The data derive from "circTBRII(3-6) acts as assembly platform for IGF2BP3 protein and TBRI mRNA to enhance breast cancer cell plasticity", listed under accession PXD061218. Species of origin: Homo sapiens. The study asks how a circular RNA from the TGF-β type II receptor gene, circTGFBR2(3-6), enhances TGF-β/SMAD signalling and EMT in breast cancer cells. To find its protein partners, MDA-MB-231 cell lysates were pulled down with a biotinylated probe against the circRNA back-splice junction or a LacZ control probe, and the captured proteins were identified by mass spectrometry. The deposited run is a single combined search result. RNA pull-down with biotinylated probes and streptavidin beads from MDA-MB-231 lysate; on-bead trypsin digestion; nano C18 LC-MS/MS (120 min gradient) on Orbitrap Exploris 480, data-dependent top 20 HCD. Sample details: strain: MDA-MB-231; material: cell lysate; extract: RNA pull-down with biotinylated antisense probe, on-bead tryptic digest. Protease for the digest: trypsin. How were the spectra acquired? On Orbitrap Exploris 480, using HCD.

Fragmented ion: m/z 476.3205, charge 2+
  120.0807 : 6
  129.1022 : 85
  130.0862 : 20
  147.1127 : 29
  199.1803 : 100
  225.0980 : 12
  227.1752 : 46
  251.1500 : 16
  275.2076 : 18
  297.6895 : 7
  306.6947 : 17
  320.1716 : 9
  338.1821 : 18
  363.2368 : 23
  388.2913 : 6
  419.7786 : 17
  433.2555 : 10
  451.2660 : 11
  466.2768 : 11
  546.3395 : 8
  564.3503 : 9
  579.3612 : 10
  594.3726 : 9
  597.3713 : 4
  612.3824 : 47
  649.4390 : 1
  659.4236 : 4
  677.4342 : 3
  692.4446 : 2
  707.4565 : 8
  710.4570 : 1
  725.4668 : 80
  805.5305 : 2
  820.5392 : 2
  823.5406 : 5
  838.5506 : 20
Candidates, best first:
1) ILHSLLKK (0.50)
2) IIHSILKK (0.50)
Precursor neutral mass: 950.626 Da
Annotated peaks under the best match: a(2) 199.1803 | y(1)-H2O 129.1022 | y(6) 725.4668 | b(2) 227.1752 | y(1) 147.1127 | y(6)^2+ 363.2368 | y(1)-NH3 130.0862 | y(7) 838.5506 | internal LHS 338.1821 | y(2) 275.2076 | y(7)^2+ 419.7786 | internal LH 251.1500 | internal HS 225.0980 | b(4) 451.2660 | b(4)-H2O 433.2555 | b(5) 564.3503 | internal LHS-H2O 320.1716 | b(5)-H2O 546.3395 | y(6)-H2O 707.4565 | y(3) 388.2913 | b(6)-H2O 659.4236 | b(6) 677.4342 | b(7) 805.5305 | y(7)-H2O 820.5392 | a(6) 649.4390